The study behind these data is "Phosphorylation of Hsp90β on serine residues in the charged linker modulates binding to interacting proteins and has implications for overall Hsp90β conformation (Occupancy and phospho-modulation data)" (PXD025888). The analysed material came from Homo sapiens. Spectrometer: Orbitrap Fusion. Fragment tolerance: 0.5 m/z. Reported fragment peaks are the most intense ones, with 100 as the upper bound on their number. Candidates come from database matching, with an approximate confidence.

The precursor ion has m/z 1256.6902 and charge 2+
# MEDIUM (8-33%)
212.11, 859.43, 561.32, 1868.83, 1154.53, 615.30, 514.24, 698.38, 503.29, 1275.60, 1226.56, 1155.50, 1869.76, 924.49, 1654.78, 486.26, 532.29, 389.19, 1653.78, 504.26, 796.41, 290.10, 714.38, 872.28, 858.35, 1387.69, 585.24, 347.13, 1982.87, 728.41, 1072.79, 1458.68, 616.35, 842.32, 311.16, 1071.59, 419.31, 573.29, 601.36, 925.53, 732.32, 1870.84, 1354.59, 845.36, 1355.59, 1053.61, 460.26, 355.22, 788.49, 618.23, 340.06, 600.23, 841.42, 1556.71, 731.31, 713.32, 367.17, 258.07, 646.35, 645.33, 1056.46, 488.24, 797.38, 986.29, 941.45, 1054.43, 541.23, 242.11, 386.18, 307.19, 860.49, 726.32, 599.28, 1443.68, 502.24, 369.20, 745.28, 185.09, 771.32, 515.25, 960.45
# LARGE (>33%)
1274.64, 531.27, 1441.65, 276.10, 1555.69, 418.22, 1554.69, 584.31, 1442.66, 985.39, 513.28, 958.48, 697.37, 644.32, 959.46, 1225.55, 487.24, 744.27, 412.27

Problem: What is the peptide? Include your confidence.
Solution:
1) AAFQIISQVISEATEQVLATTVGK[+8.0142], near certain

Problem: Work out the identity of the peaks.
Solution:
212.11 → y2
290.10 → b3
311.16 → y3
412.27 → y4
418.22 → b4
419.31 → b4 iso1
503.29 → a5
513.28 → y5
531.27 → b5
532.29 → b5 iso1
584.31 → y6
585.24 → y6 iso1
644.32 → b6
645.33 → b6 iso1
697.37 → y7
713.32 → b7-H2O
714.38 → b7-NH3
731.31 → b7
796.41 → y8
797.38 → y8 iso1
841.42 → b8-H2O
842.32 → b8-NH3
859.43 → b8
860.49 → b8 iso1
924.49 → y9
925.53 → y9 iso1
941.45 → b9-NH3
958.48 → b9
1053.61 → y10 or b10-H2O
1071.59 → b10
1154.53 → y11
1155.50 → y11 iso1
1225.55 → y12
1226.56 → y12 iso1
1354.59 → y13
1355.59 → y13 iso1
1441.65 → y14
1442.66 → y14 iso1
1554.69 → y15
1555.69 → y15 iso1
1653.78 → y16
1654.78 → y16 iso1
1868.83 → y18
1869.76 → y18 iso1

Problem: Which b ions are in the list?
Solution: b3, b4, b5, b6, b7, b8, b9 and b10.